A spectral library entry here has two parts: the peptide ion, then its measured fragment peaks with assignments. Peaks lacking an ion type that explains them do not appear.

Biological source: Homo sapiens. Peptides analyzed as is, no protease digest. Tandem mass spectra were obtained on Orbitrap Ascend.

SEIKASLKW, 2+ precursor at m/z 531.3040
159.092 : 812 [immonium W]
189.087 : 1008 [a2]
205.098 : 1103 [y1]
217.083 : 919 [b2]
333.192 : 917 [y2]
604.342 : 641 [y5]
729.417 : 1094 [b7]
732.439 : 937 [y6]
845.529 : 1992 [y7]
857.517 : 531 [b8]
1061.601 : 9999 [precursor]
Match probability: 0.99

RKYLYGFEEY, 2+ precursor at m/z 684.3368
120.081 : 3267 [immonium F]
136.076 : 5774 [immonium Y]
182.082 : 3263 [y1]
293.114 : 3569 [y2-H2O]
311.124 : 669 [y2]
529.277 : 1856 [b8²⁺]
561.353 : 1317 [b4]
724.415 : 2196 [b5]
781.439 : 1109 [b6]
900.509 : 4031 [a7]
928.504 : 2612 [b7]
1029.555 : 1088 [a8]
1057.548 : 6413 [b8]
1158.602 : 663 [a9]
1168.583 : 702 [b9-H2O]
1186.592 : 9999 [b9]
Match probability: 0.99

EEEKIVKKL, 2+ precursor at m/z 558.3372
231.098 : 190 [a2]
241.082 : 214 [b2-H2O]
243.171 : 212 [y2-NH3]
259.093 : 198 [b2]
260.197 : 636 [y2]
388.291 : 265 [y3]
487.361 : 220 [y4]
516.231 : 126 [b4]
600.447 : 187 [y5]
611.306 : 514 [b5-H2O]
629.314 : 379 [b5]
710.373 : 480 [b6-H2O]
728.381 : 340 [b6]
728.541 : 215 [y6]
838.469 : 155 [b7-H2O]
856.478 : 149 [b7]
857.583 : 906 [y7]
966.562 : 1343 [b8-H2O]
984.580 : 1742 [b8]
1115.668 : 9999 [precursor]
Match probability: 0.99

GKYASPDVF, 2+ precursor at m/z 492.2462
120.081 : 9999 [immonium F]
136.076 : 5732 [immonium Y]
166.087 : 7322 [y1]
300.119 : 1115 [int SPD]
420.224 : 1735 [b4]
507.255 : 2233 [b5]
719.336 : 7555 [b7]
818.404 : 6040 [b8]
Match probability: 0.99

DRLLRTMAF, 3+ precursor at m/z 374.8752
120.081 : 7460 [immonium F]
166.087 : 2378 [y1]
237.123 : 192 [y2]
255.109 : 372 [b2-NH3]
272.136 : 212 [b2]
637.378 : 225 [b5-NH3]
654.411 : 1289 [b5]
727.457 : 1322 [a6]
737.442 : 302 [b6-H2O]
738.427 : 652 [b6-NH3]
755.454 : 1429 [b6]
858.498 : 3630 [a7]
869.470 : 155 [b7-NH3]
886.494 : 3232 [b7]
929.535 : 9999 [a8]
957.529 : 2051 [b8]
Match probability: 0.99